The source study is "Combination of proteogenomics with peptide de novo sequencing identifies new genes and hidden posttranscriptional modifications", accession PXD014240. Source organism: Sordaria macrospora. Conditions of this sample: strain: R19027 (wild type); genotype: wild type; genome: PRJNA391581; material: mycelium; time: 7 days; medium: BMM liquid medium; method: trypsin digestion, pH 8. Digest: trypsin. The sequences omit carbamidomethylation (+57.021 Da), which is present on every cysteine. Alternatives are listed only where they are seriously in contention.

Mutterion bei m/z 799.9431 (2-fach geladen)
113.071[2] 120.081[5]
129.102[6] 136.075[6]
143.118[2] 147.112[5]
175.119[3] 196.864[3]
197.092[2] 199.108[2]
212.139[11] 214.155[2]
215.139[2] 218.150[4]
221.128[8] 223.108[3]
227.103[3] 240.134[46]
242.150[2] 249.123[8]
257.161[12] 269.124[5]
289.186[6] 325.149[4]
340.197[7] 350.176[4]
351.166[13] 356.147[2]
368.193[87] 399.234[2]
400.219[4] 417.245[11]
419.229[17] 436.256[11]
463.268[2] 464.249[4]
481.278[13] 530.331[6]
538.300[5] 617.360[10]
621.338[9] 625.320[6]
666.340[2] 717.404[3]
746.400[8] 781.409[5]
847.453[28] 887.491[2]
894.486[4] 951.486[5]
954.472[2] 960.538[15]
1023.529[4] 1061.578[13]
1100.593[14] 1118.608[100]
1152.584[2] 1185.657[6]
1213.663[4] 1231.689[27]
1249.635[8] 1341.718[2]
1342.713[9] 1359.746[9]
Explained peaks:
147.11  y_1
218.15  y_2
289.19  y_3
417.25  y_4
530.33  y_5
617.36  y_6
746.40  y_7
847.45  y_8
960.54  y_9
1061.58  y_10
1118.61  y_11
1231.69  y_12
1359.75  y_13
240.13  b_2
368.19  b_3
481.28  b_4
538.30  b_5
129.10  y_1-H2O
399.23  y_4-H2O
400.22  y_4-NH3
1100.59  y_11-H2O
1213.66  y_12-H2O
1341.72  y_13-H2O
1342.71  y_13-NH3
223.11  b_2-NH3
351.17  b_3-NH3
463.27  b_4-H2O
464.25  b_4-NH3
621.34  b_6-H2O
212.14  a_2
340.20  a_3
214.16  internal QI-CO
215.14  internal TL
242.15  internal QI
Best hit: [Delta:H(2)C(2)]-VNQIGTLTESIQAAK
Posterior probability: 35%
Also possible: anything else (confidence 65%)
Precursor neutral mass: 1597.872 Da